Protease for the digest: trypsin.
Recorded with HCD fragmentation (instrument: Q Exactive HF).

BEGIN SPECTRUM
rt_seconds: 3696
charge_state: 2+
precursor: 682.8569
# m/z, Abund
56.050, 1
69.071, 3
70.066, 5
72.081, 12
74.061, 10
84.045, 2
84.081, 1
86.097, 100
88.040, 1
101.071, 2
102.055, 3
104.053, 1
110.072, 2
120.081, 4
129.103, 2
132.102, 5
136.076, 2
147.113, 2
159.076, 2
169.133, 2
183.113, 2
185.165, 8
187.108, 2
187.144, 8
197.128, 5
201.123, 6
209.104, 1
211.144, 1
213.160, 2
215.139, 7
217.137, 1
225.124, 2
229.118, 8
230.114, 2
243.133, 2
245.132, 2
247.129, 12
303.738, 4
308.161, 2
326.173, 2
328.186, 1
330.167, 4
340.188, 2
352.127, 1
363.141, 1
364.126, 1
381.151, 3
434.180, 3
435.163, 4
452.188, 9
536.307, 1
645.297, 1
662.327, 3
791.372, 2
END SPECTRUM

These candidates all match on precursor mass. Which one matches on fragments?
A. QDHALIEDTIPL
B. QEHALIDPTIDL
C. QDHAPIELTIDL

C, namely QDHAPIELTIDL. How many b and y ions does each candidate match? 3 for A, 2 for B and 6 for C.

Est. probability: 99%
Assigned peaks:
86.097  immonium L/I
247.129  y2
74.061  immonium T
452.188  b4
229.118  y2-18
187.144  int. LT-28
215.139  int. LT
70.066  immonium P
197.128  int. LT-18
132.102  y1
330.167  int. TID
435.163  b4-17
102.055  immonium E
381.151  b3
434.180  b4-18
662.327  b6
110.072  immonium H
84.045  immonium E-18
101.071  a1
791.372  b7
340.188  int. PIE
225.124  int. IE-18
243.133  int. IE
645.297  b6-17
209.104  int. HA
364.126  b3-17
211.144  int. PI
363.141  b3-18
88.040  immonium D